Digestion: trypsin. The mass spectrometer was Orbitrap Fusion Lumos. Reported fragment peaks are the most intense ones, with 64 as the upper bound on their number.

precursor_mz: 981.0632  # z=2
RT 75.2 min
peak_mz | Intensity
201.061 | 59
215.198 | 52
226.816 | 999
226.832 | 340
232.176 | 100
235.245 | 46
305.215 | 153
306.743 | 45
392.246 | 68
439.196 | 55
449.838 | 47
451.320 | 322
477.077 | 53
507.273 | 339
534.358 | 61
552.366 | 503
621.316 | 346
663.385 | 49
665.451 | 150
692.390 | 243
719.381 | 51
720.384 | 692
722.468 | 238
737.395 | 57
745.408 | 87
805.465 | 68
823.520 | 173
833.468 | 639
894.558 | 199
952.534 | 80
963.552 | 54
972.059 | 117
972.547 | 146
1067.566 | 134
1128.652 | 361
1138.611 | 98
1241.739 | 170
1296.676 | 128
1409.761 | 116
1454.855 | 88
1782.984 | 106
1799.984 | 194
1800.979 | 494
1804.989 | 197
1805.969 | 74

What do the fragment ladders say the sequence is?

A neutral mass of 1960.112 Da follows from the precursor at m/z 981.0632 with charge 2+.

We read the y series from the C-terminus, starting from water plus a proton (19.018):
y1 451.320: +432.302 = K(+304.21)
y2 552.366: +101.046 = T
y3 665.451: +113.085 = L/I
y4 722.468: +57.017 = G
y5 823.520: +101.052 = T
y6 894.558: +71.038 = A
y8 1128.652: +234.094 = a gap (could be A + Y, or F + S, or H + P, in either order)
y9 1241.739: +113.087 = L/I
y11 1454.855: +213.116 = a gap (could be G + R, or N + V, in either order)
From the final y ion to the full peptide (MH+): 506.26 = a gap (could be D + S, after taking off the terminal +304.21, in either order)

The b series is read from the N-terminus and starts from a proton (1.007):
b1 392.246: +391.239 = S with the terminal +304.21
b2 507.273: +115.027 = D
b3 621.316: +114.043 = N
b4 720.384: +99.068 = V
b5 833.468: +113.084 = L/I
b7 1067.566: +234.098 = a gap (could be A + Y, or F + S, or H + P, in either order)
b8 1138.611: +71.045 = A
b10 1296.676: +158.065 = a gap (could be A + S, or G + T, in either order)
b11 1409.761: +113.085 = L/I
Final b -> MH+ less water: 533.35 = a gap (could be K(+304.21) + T, in either order)

That gives (+304.21)-SDNVL(234.098 Da)ATGLTK(+304.21); these steps do not settle the rest. Leu and Ile weigh the same, so both are written L.

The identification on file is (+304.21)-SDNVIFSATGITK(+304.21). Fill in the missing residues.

234.098: FS, 234.100 by calculation
The whole peptide comes to 1960.113 Da, against 1960.112 measured.

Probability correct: 99%
Fragment matches: y1 (451.320), y2 (552.366), y3 (665.451), y4 (722.468), y5 (823.520), y6 (894.558), y8 (1128.652), y9 (1241.739), y11 (1454.855), b1 (392.246), b2 (507.273), b3 (621.316), b4 (720.384), b5 (833.468), b7 (1067.566), b8 (1138.611), b10 (1296.676), b11 (1409.761), y2-H2O (534.358), a4 (692.390), parent-H2O++ (972.059), parent-NH3++ (972.547), tag ion (305.215)